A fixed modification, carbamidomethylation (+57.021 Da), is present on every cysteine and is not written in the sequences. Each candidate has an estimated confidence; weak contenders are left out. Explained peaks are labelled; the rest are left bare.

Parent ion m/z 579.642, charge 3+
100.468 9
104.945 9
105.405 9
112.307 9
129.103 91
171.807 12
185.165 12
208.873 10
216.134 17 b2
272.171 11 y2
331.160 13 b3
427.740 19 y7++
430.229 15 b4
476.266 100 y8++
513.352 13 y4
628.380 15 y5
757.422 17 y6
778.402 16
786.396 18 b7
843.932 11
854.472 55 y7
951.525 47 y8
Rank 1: SKDVIQDPPEDLKPR
Est. probability: 99%
Modified residues: none | Chemical formula: C75H125N21O26 | Backbone bonds with an ion: 9 of 14 | Stretches of unproven order: S1-K2, I5-D7, L12-K13, P14-R15

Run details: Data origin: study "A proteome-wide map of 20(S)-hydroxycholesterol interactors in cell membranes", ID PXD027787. Origin (species): Mus musculus. Sample details: strain: NIH3T3; material: cell lysate; extract: biotinylated 20(S)-hydroxycholesterol probe pulldown. enzyme=trypsin. Peptides were fragmented with HCD.